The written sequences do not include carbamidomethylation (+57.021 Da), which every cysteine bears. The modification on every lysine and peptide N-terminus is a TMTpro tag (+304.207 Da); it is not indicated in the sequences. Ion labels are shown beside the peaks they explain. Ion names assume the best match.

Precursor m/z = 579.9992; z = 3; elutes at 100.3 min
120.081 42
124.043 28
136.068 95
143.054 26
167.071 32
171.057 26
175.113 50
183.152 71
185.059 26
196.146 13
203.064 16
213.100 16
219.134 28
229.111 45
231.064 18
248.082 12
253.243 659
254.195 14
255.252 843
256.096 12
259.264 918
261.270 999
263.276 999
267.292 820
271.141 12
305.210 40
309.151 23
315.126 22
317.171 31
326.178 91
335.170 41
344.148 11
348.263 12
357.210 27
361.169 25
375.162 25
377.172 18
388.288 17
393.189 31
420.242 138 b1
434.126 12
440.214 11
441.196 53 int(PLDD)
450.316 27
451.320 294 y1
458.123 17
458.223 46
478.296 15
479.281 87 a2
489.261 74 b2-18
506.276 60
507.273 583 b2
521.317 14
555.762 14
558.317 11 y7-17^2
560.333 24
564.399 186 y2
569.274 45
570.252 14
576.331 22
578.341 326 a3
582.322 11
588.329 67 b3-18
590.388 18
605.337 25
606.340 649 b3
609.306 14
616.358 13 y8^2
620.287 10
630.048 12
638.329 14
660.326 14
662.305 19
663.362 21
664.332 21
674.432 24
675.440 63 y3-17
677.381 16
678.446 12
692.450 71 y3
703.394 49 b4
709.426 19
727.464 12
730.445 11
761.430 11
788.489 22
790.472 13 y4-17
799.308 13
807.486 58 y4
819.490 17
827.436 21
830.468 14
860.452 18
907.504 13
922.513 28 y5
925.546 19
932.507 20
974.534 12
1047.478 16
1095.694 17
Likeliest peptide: DSVPLDDQLK
Probability correct: 99%
Chemical formula: C64[13C]14H130N14[15N]4O25 | Calculated monoisotopic mass: 1736.9806 Da | Intensity explained: 28% | Bonds covered: 9 of 9 | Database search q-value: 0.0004 | Stretches of unproven order: none

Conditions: Sample organism: Cricetulus griseus. Recorded for this sample: run type: fraction series; strain: CHO-K1 GS; material: cells; extract: tryptic peptides, high pH reversed-phase fraction; fraction: fraction 1. Enzyme used for proteolysis: trypsin. Instrument = timsTOF Pro.